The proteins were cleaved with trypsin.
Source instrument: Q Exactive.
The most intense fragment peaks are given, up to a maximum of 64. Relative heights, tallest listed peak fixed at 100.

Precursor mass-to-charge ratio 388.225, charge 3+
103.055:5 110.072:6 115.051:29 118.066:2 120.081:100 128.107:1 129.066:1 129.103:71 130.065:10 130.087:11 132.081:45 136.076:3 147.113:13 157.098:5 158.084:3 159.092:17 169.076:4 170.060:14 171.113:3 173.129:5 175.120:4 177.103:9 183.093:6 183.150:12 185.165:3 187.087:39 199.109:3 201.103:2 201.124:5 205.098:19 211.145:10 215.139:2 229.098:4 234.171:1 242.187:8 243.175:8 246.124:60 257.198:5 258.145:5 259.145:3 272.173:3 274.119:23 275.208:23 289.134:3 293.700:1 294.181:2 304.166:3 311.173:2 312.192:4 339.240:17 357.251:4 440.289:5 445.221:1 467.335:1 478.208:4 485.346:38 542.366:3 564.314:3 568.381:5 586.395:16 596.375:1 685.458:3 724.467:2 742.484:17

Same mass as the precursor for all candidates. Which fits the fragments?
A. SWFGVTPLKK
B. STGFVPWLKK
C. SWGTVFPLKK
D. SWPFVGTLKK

Option A: SWFGVTPLKK. Ion types: b and y; matched: 10 for A, 2 for B, 5 for C and 3 for D.

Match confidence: 99%
Explained peaks: [(120.081, "F immonium"), (129.103, "y1-H2O"), (130.087, "y1-NH3"), (147.113, "y1"), (157.098, "int GV"), (159.092, "W immonium"), (171.113, "int TP-CO"), (173.129, "int VT-CO"), (177.103, "int FG-CO"), (183.150, "int PL-CO"), (199.109, "int TP"), (201.124, "int VT"), (205.098, "int FG"), (211.145, "int PL"), (242.187, "int LK"), (243.175, "y4(2+)"), (246.124, "a2"), (257.198, "y2-H2O"), (258.145, "int GVT"), (274.119, "b2"), (275.208, "y2"), (293.700, "y5(2+)"), (294.181, "int TPL-H2O"), (304.166, "int FGV"), (312.192, "int TPL"), (339.240, "int PLK"), (440.289, "int TPLK"), (467.335, "y4-H2O"), (478.208, "b4"), (485.346, "y4"), (568.381, "y5-H2O"), (586.395, "y5"), (685.458, "y6"), (724.467, "y7-H2O"), (742.484, "y7")]